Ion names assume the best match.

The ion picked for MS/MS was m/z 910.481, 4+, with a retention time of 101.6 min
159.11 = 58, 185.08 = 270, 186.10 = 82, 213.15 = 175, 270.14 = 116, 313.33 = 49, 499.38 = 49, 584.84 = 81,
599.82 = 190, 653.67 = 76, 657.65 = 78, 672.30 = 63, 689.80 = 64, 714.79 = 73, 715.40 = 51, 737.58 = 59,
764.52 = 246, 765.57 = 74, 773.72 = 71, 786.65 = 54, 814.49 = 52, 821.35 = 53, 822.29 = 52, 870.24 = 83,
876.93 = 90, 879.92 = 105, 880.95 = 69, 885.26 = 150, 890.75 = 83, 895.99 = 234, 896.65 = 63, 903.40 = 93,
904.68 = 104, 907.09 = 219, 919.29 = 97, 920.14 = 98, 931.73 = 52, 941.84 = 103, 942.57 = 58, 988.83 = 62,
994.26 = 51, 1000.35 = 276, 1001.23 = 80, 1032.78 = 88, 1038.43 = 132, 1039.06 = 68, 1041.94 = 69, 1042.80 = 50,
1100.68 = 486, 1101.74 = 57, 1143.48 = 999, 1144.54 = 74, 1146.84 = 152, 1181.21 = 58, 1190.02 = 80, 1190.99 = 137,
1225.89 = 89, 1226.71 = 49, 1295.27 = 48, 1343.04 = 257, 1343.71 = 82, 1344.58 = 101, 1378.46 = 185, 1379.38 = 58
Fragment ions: 599.82 y11++, 657.65 y12++, 714.79 y13++, 764.52 y14++, 885.26 y16++, 941.84 y17++, 1146.84 y21++, 1190.02 y22++, 1225.89 y23++, 1343.04 y25++, 1378.46 y26++, 919.29 y26+++, 1038.43 y29+++, 1100.68 y30+++, 213.15 b2, 270.14 b3, 879.92 b17++, 1000.35 b19++, 1343.71 b26++, 185.08 a2, 499.38 a5, 159.11 imm(W)
Top hit: VLGAWDEIAPHASPLAELQIVDDTGSLFRPPPAR
Confidence: very high, 99%
Monoisotopic mass: 3637.8893 Da | Bond coverage: 17 of 33 | From protein: FAD-binding domain-containing protein (TK0001_1590, A0A2N9ALP7) | Species: Methylorubrum extorquens

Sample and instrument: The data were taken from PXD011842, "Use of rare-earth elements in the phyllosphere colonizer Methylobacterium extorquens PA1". Organism: Methylorubrum extorquens PA1. Sample details: strain: PA1; material: bacterial cells; setting: in planta (Arabidopsis thaliana phyllosphere). Proteolysis was carried out with trypsin. These are HCD spectra acquired on Orbitrap Fusion. Expect fragment mass errors of up to 0.5 m/z.